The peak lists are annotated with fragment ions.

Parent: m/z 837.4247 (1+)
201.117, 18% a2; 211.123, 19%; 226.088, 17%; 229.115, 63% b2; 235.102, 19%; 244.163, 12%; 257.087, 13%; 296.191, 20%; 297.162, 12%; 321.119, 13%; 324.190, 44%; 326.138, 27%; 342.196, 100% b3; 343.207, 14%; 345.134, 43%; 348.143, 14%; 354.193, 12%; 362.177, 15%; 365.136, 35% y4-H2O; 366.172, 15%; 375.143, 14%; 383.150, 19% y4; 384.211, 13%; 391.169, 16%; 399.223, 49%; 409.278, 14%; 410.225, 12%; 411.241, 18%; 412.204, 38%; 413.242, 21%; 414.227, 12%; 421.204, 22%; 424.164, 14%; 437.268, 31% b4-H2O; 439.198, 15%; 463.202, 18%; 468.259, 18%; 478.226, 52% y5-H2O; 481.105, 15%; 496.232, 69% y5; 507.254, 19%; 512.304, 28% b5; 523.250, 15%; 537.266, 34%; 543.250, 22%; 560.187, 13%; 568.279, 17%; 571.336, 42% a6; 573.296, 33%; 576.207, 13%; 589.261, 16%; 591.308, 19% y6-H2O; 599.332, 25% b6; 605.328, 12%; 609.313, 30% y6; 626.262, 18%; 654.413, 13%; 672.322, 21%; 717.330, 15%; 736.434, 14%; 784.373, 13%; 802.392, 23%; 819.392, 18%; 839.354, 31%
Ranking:
  EVLIGSGY [99%]
Modified residues: none
Elemental formula: C38H60N8O13
Theoretical neutral mass: 836.4280 Da
Cleavages seen: 5 of 7
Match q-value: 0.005
Protein match: SRSF protein kinase 1 (SRPK1, Q96SB4)
Organism: Homo sapiens
Observed mass: 836.417 Da
Order not shown by the fragments: E1-V2, G7-Y8

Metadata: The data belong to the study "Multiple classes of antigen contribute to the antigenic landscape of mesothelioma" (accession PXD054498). Organism: Homo sapiens. The sample: material: pleural effusion cells; clinical group: epithelioid malignant pleural mesothelioma; extract: HLA class I peptides (W6/32 immunoprecipitation). The samples were not digested with a protease. These spectra were measured on Bruker Daltonics timsTOF series.